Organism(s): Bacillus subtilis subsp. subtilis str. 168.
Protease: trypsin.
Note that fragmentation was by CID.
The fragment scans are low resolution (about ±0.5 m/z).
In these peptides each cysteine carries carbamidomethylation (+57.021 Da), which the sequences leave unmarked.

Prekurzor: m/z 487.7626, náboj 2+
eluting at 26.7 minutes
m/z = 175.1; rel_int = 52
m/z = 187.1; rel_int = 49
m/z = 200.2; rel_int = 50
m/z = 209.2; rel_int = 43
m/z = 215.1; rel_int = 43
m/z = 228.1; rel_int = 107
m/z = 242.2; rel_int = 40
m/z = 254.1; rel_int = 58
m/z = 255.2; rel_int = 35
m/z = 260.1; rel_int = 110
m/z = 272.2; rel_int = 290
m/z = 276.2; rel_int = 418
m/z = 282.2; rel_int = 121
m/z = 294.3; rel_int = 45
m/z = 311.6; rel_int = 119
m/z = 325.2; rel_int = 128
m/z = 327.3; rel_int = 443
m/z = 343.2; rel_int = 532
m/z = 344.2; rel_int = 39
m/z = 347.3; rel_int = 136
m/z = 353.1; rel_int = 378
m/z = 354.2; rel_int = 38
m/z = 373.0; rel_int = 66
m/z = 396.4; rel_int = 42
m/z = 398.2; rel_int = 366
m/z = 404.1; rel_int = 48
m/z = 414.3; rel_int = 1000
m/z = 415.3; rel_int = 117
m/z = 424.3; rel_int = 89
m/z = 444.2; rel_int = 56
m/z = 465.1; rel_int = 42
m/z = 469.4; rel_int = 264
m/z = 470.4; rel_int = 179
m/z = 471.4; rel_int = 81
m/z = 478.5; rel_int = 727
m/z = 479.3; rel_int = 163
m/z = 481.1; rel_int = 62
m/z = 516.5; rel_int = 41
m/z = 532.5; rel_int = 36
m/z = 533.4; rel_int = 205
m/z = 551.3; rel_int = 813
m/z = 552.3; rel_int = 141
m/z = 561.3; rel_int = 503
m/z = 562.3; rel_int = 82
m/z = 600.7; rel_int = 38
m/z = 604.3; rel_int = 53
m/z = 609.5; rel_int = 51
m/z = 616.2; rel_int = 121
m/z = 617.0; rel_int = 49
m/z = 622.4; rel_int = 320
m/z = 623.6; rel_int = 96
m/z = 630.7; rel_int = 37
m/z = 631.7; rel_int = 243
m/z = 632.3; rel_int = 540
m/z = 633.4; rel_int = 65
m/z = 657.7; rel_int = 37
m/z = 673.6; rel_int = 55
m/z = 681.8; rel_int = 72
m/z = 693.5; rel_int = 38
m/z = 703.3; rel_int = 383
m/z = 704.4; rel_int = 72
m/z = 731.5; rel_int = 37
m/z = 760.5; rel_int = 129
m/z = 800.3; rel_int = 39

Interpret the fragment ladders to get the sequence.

The neutral mass of the precursor (m/z 487.7626, 2+) is 973.511 Da.

y ions read from the C-terminal end; the starting point is water plus a proton (19.018):
y1 175.1: +156.1 = R
y2 272.2: +97.1 = P
y3 343.2: +71.0 = A
y4 414.3: +71.1 = A
y5 551.3: +137.0 = H
y6 622.4: +71.1 = A
What is left from the last y ion to MH+: 352.1 = a stretch that the mass alone does not identify

b series, read from the N-terminus, beginning at a proton (1.007):
b 282.2: +281.2 = a stretch that the mass alone does not identify
b 353.1: +70.9 = A
b 424.3: +71.2 = A
b 561.3: +137.0 = H
b 632.3: +71.0 = A
b 703.3: +71.0 = A
b 800.3: +97.0 = P
From the last b ion up to MH+ less water: 156.2 = R

That gives <gap 281.2>AAHAAPR; these steps do not settle the rest.

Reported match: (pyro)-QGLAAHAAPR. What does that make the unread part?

- (pyro)-QGL: calculated 281.138, observed 281.2
Its calculated mass is 973.509 Da, and the precursor gives 973.511.

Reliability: firm, 99%
Fragment matches:
mz,ion
175.1,y1
272.2,y2
343.2,y3
414.3,y4
551.3,y5
276.2,y5^2
622.4,y6
311.6,y6^2
347.3,y7^2
282.2,b3
353.1,b4
424.3,b5
561.3,b6
632.3,b7
703.3,b8
800.3,b9
325.2,a4 or y3-H2O
478.5,precursor-H2O^2
354.2,b4 13C
415.3,y4 13C
552.3,y5 13C
562.3,b6 13C
623.6,y6 13C
633.4,b7 13C
704.4,b8 13C